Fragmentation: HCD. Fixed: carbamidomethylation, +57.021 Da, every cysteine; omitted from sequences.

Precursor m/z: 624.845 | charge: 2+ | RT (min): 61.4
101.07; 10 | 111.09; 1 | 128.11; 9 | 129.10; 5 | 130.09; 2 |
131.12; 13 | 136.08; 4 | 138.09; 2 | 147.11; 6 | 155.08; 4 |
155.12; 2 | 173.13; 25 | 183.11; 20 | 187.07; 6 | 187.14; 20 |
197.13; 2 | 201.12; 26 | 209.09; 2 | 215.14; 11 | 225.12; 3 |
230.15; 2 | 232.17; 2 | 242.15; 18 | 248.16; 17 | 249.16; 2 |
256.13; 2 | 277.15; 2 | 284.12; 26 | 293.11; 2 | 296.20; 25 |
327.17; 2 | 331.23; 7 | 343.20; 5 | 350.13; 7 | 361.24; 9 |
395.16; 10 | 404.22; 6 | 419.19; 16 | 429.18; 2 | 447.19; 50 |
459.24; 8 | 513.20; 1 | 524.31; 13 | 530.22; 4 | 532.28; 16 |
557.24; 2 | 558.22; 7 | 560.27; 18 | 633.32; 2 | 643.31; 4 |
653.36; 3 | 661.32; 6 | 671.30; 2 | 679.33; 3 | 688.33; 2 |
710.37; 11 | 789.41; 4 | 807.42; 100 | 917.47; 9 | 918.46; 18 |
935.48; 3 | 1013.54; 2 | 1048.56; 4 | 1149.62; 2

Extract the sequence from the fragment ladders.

The uncharged mass of the precursor at m/z 624.845 (2+) is 1247.675 Da.

y ions read from the C-terminal end; the starting point is water plus a proton (19.018):
y1 147.11: +128.09 = K
y2 248.16: +101.05 = T
y3 361.24: +113.08 = L/I
y4 524.31: +163.07 = Y
y5 653.36: +129.05 = E
y6 710.37: +57.01 = G
y7 807.42: +97.05 = P
y8 935.48: +128.06 = Q
y9 1048.56: +113.08 = L/I
y10 1149.62: +101.06 = T
MH+ exceeds the last y ion by 99.06, corresponding to V

The spectrum matches VTLQPGEYITK, whose calculated mass is 1247.676 Da. The mass differences alone cannot distinguish L from I.

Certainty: almost certain, 99%
Labelled peaks: Imm-Q at 101.07 | y1-H2O+ at 129.10 | y1-NH3+ at 130.09 | Imm-Y at 136.08 | y1+ at 147.11 | internal PG at 155.08 | a2+ at 173.13 | b2-H2O+ at 183.11 | internal GE at 187.07 | internal TL-CO at 187.14 | internal TL-H2O at 197.13 | b2+ at 201.12 | internal TL at 215.14 | y2-H2O+ at 230.15 | internal LQ at 242.15 | y2+ at 248.16 | internal YI-CO at 249.16 | internal YI at 277.15 | internal PGE at 284.12 | internal EY at 293.11 | b3-H2O+ at 296.20 | internal TLQ at 343.20 | internal GEY at 350.13 | y3+ at 361.24 | y7++ at 404.22 | internal PGEY at 447.19 | y8-H2O++ at 459.24 | y4+ at 524.31 | internal PGEYI at 560.27 | y5+ at 653.36 | internal PGEYIT at 661.32 | y6+ at 710.37 | y7-H2O+ at 789.41 | y7+ at 807.42 | y8-H2O+ at 917.47 | y8-NH3+ at 918.46 | y8+ at 935.48 | y9+ at 1048.56 | y10+ at 1149.62